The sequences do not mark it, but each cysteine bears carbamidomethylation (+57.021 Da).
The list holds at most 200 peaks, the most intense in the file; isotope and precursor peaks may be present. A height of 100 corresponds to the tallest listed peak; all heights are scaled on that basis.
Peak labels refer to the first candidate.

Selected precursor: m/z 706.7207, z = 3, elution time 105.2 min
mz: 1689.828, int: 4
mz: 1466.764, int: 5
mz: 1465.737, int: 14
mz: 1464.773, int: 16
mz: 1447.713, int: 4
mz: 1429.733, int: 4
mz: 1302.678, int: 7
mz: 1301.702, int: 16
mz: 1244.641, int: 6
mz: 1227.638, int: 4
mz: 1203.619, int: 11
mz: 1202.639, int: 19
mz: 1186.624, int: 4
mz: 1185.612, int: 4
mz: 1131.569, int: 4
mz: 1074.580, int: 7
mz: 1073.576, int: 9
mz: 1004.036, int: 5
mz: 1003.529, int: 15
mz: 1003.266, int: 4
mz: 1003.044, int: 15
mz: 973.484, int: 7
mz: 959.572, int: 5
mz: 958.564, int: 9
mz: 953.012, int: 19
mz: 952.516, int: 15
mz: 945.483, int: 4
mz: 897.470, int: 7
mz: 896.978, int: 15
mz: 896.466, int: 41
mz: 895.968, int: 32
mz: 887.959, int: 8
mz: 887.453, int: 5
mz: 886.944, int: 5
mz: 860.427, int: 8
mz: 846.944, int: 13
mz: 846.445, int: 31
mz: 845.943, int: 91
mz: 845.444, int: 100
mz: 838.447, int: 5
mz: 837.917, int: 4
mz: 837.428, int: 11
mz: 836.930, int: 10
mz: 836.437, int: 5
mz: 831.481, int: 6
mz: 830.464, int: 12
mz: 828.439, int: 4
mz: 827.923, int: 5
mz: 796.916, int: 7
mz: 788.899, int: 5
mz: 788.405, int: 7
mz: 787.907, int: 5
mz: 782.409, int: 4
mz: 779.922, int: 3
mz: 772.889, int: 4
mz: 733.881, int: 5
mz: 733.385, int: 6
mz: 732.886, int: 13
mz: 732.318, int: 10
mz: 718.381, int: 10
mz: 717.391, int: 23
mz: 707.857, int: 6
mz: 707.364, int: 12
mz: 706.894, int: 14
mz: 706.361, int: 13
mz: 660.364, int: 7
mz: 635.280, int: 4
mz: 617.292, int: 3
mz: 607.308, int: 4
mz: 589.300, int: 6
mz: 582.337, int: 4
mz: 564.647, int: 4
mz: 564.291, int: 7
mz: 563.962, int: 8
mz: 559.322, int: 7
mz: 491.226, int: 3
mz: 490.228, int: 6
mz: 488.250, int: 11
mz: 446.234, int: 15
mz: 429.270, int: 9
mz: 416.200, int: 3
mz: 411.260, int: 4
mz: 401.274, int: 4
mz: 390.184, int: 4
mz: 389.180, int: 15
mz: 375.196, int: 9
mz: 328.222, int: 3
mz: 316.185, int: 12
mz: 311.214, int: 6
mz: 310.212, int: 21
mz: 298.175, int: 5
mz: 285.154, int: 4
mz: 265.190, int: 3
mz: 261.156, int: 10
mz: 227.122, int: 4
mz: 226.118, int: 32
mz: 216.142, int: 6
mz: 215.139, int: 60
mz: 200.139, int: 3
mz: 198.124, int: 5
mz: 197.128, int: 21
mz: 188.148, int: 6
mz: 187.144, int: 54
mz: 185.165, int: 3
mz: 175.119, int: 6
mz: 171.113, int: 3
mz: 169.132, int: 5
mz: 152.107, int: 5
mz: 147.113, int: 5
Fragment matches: 147.11 [y1+]; 171.11 [int. LG]; 187.14 [a2+]; 188.15 [a2+ iso1]; 197.13 [b2-H2O+]; 198.12 [int. PQ-CO]; 215.14 [b2+]; 216.14 [b2+ iso1]; 226.12 [int. PQ]; 227.12 [int. PQ iso1]; 261.16 [y2+]; 298.18 [int. TIT-H2O]; 310.21 [b3-H2O+]; 311.21 [b3-H2O+ iso1]; 316.19 [int. TIT]; 328.22 [b3+]; 375.20 [y3+]; 389.18 [int. PQY]; 390.18 [int. PQY iso1]; 401.27 [a4+]; 411.26 [b4-H2O+]; 429.27 [b4+]; 446.23 [y4+]; 488.25 [int. PQYV]; 490.23 [int. TPQY]; 559.32 [y5+]; 617.29 [int. PQYVE]; 660.36 [y6+]; 717.39 [y7+]; 732.32 [int. PQYVED]; 732.89 [y13++]; 733.39 [y13++ iso1]; 733.88 [y13++ iso2]; 787.91 [y14-H2O++]; 788.41 [y14-NH3++]; 796.92 [y14++]; 828.44 [b15-NH3++]; 830.46 [y8+]; 836.44 [y15-H2O++]; 836.93 [y15-NH3++]; 837.43 [y15-NH3++ iso1]; 845.44 [y15++]; 845.94 [y15++ iso1]; 846.45 [y15++ iso2]; 846.94 [y15++ iso3]; 895.97 [y16++]; 896.47 [y16++ iso1]; 952.52 [y17++]; 953.01 [y17++ iso1]; 958.56 [y9+]; 959.57 [y9+ iso1]; 1003.04 [y18++]; 1185.61 [y11-NH3+]; 1186.62 [y11-NH3+ iso1]; 1202.64 [y11+]; 1301.70 [y12+]; 1464.77 [y13+]
Suggested sequence: ITITPQYVEDKLGTIANNK
Confidence: high, 99%
Other contenders: none in contention
PTMs: none
Molecular formula: C94H156N24O31
Theoretical neutral mass: 2117.1368 Da
Explained intensity: 73%
Order not shown by the fragments: E9-D10

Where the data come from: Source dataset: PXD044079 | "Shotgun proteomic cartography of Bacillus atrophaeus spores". Species sampled: Bacillus atrophaeus ATCC 9372. The sample: strain: ATCC 9372; material: spores; extract: SDS-PAGE single band, trypsin digest. Enzyme: trypsin. The mass spectrometer was Q Exactive HF.